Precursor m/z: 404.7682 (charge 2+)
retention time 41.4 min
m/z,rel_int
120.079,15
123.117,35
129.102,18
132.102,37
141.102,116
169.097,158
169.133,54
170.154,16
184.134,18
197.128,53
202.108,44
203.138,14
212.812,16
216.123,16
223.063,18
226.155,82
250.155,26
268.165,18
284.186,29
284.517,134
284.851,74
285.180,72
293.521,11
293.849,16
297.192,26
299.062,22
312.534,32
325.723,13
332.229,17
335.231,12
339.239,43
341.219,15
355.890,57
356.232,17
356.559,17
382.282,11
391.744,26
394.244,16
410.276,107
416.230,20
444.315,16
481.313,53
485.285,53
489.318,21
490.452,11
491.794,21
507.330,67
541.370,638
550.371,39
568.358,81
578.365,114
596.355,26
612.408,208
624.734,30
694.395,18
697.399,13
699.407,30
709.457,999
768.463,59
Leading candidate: VPAPKLAL, 99%
Calculated mass: 807.5218 Da
Error: +0.0 ppm
Observed mass: 807.522 Da
Order not fixed by the main ion series: K5-L6
Matched peaks:
132.10	y1 +L
203.14	y2 +A
444.32	y4 +KL
541.37	y5 +P
612.41	y6 +A
709.46	y7 +P
197.13	b2 +VP
268.17	b3 +A
250.16	b3-H2O
169.13	a2
141.10	internal-PA-CO
169.10	internal-PA
226.16	internal-PK
297.19	internal-APK
339.24	internal-PKL
394.24	internal-PAPK
410.28	internal-APKL
507.33	internal-PAPKL
578.37	internal-PAPKLA

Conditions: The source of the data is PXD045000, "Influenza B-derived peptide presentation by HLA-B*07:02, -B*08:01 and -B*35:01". The analysed material came from Homo sapiens. Recorded for this sample: strain: C1R.B*07:02; material: B-lymphoblastoid cells; genotype: transfected with HLA-B*07:02; treatment: uninfected; extract: HLA class I peptides immunopurified with W6/32 antibody; fraction: pool 8. The experiment did not involve protease digestion of the sample. The spectra were recorded on Q Exactive.